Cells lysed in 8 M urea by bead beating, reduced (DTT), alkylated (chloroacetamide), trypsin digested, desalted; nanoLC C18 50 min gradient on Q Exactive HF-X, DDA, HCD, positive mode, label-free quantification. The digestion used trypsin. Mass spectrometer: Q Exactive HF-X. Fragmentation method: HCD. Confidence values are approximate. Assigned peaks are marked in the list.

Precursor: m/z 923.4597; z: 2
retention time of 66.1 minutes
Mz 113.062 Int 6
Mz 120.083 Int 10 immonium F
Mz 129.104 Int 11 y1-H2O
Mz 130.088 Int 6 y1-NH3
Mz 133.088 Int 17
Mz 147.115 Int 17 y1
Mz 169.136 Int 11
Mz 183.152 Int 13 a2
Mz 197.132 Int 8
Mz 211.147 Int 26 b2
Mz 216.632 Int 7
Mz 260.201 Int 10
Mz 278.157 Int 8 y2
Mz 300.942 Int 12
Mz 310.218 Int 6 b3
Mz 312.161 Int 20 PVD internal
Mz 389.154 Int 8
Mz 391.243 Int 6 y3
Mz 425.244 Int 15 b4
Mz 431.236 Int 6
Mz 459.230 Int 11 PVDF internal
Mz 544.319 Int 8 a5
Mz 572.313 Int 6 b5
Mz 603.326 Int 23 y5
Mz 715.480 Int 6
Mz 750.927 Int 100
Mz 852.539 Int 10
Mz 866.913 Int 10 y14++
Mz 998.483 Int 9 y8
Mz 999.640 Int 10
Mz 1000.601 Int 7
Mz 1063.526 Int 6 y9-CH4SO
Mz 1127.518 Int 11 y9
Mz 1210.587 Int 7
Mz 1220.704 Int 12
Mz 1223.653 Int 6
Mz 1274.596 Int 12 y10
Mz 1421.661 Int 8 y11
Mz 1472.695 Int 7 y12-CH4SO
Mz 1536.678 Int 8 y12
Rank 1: LPVDFFETFM[Oxidation]PDLMK
Confidence: 0.99
Modified residues: oxidation on M10
Intensity explained: 52%
Bond coverage: 11 of 14
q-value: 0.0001
Order not shown by the fragments: T8-M10, P11-D12